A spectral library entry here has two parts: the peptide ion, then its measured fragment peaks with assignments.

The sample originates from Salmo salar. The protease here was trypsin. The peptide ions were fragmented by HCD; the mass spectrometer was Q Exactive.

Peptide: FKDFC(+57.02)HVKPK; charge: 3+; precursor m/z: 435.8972
101.108: 3 "K immonium";
103.054: 2;
105.221: 1;
109.903: 1;
110.072: 14 "H immonium";
116.071: 2;
120.081: 88 "F immonium";
129.102: 100 "y1-H2O";
130.086: 4 "y1-NH3";
133.043: 9 "C(cam) immonium";
136.076: 2;
147.113: 9 "y1";
165.102: 2;
173.129: 2;
175.120: 2;
176.204: 2;
180.038: 1;
209.140: 3 "int. HV-CO";
226.120: 3;
226.155: 20 "y2-H2O";
227.138: 2 "y2-NH3";
231.148: 3;
235.108: 13 "int. DF-CO";
237.134: 6 "int. HV";
244.128: 2 "int. KD";
244.165: 39 "y2";
263.104: 2 "int. DF";
276.172: 2 "b2";
295.692: 4;
298.097: 6 "int. C(+57.02)H";
299.495: 1;
304.698: 2 "y5²⁺";
354.253: 3 "y3-H2O";
365.230: 3 "int. HVK";
372.261: 7 "y3";
375.196: 4;
375.709: 2;
381.197: 2;
384.714: 4 "y6²⁺";
386.290: 1;
387.207: 2;
391.198: 3 "b3";
397.165: 4 "int. C(+57.02)HV";
401.283: 1;
404.183: 3;
423.135: 2 "int. DFC(+57.02)";
430.226: 3 "parent-NH3³⁺";
445.164: 3 "int. FC(+57.02)H";
449.241: 2;
458.244: 3 "y7²⁺";
471.330: 3 "y4";
506.756: 4 "y8-H2O²⁺";
515.761: 6 "y8²⁺";
532.194: 2;
560.191: 5 "int. DFC(+57.02)H";
571.298: 3 "y9-NH3²⁺";
579.806: 6 "y9²⁺";
608.383: 6 "y5";
631.268: 3;
659.264: 7;
688.284: 2;
768.415: 4 "y6";
787.355: 7;
915.450: 2
Confidence: very high